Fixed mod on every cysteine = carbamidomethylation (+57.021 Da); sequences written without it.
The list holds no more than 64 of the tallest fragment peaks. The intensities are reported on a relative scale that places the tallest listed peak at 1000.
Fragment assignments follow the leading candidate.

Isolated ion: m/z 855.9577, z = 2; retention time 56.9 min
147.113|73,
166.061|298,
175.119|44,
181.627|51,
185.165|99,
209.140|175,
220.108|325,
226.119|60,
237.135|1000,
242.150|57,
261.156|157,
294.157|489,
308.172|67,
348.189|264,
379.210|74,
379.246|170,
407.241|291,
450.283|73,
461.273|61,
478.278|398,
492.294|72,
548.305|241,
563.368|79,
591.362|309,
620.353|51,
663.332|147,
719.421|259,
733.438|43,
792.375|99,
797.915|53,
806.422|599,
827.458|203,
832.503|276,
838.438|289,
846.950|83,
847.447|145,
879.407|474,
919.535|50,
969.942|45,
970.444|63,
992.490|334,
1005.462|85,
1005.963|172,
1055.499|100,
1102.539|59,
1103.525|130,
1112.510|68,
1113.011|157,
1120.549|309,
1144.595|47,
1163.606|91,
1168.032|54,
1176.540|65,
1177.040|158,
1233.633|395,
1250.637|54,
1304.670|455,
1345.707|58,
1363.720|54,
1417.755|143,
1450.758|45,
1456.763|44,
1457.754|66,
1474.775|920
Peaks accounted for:
| m/z | ion |
|---|---|
| 147.113 | y1 |
| 209.140 | a2 |
| 237.135 | b2 |
| 242.150 | internal LQ |
| 261.156 | y2 |
| 294.157 | b3 |
| 308.172 | internal HGL |
| 348.189 | y3 |
| 379.210 | internal HGLA |
| 379.246 | a4 |
| 407.241 | b4 |
| 450.283 | a5 |
| 461.273 | y4 |
| 478.278 | b5 |
| 548.305 | y5 |
| 563.368 | a6 |
| 591.362 | b6 |
| 663.332 | y6 |
| 719.421 | b7 |
| 792.375 | y7 |
| 797.915 | y15-NH3++ |
| 806.422 | y15++ |
| 832.503 | b8 |
| 846.950 | p-H2O++ |
| 847.447 | p-NH3++ |
| 879.407 | y8 |
| 919.535 | b9 |
| 992.490 | y9 |
| 1102.539 | y10-H2O |
| 1103.525 | y10-NH3 |
| 1120.549 | y10 |
| 1163.606 | b11 |
| 1233.633 | y11 |
| 1250.637 | b12 |
| 1304.670 | y12 |
| 1345.707 | b13-H2O |
| 1363.720 | b13 |
| 1417.755 | y13 |
| 1450.758 | b14 |
| 1456.763 | y14-H2O |
| 1457.754 | y14-NH3 |
| 1474.775 | y14 |
Top hit: VHGLALQISEDSLSNK, probability 0.99
Modifications: none
Elemental formula: C73H123N21O26
Error: +3.5 ppm
Intensity explained: 79%
Cleavages seen: 15 of 15
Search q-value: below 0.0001
Source protein: Monofunctional C1-tetrahydrofolate synthase, mitochondrial (Mthfd1l, G3GU10)
Residues: 150-165
Precursor neutral mass: 1709.901 Da
Residues whose order the peaks leave open: none

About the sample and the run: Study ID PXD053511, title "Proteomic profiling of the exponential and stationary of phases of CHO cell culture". Derived from Cricetulus griseus. The proteins were cleaved with trypsin. Instrument: Orbitrap Eclipse; fragmentation: HCD.